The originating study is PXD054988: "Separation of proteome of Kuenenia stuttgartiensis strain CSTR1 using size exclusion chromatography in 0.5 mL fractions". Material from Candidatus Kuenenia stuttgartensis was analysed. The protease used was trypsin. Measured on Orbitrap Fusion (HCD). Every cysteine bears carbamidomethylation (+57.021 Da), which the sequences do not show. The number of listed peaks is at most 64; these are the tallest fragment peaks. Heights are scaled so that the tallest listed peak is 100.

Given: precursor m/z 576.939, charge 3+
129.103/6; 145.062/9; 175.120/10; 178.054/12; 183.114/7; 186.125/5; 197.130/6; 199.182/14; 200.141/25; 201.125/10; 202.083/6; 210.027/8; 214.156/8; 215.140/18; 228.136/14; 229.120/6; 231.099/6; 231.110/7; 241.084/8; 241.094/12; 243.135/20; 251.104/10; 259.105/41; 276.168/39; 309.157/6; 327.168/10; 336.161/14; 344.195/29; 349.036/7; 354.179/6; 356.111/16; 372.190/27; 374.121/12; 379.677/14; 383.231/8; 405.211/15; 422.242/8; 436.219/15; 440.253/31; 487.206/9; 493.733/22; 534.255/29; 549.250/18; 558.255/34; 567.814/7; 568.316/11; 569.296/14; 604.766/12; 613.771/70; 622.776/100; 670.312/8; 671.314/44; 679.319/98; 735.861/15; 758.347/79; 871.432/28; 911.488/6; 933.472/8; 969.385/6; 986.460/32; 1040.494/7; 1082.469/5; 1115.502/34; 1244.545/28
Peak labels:
- 622.776: y10++
- 679.319: y11++
- 758.347: y6
- 613.771: y10-H2O++
- 671.314: y5
- 259.105: b3
- 276.168: y2
- 558.255: y9++
- 1115.502: y9
- 986.460: y8
- 534.255: y4
- 344.195: a4
- 1244.545: y10
- 871.432: y7
- 372.190: b4
- 200.141: NL-CO internal
- 493.733: y8++
- 243.135: IE internal
- 549.250: y9-H2O++
- 215.140: IE-CO internal
- 356.111: EED-H2O internal
- 735.861: y12++
- 436.219: y7++
- 405.211: y3
- 379.677: y6++
- 336.161: y5++
- 228.136: NL internal
- 241.094: b3-H2O
- 374.121: EED internal
- 201.125: LS internal
- 175.120: y1
- 487.206: IEED internal
- 145.062: b2
- 670.312: y11-H2O++
- 231.110: a3
- 183.114: LS-H2O internal
- 1040.494: b10-H2O
- 229.120: DL internal
- 202.083: SN internal
- 354.179: b4-H2O
- 231.099: ET internal
Plausible peptides:
1. GSNLIEEDLSHEETR [0.99]
Modifications: none; Chemical formula: C70H113N21O30; Calculated monoisotopic mass: 1727.7962 Da; Bonds covered: 13 of 14; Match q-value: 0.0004; Measured neutral mass: 1727.795 Da; Order not shown by the fragments: G1-S2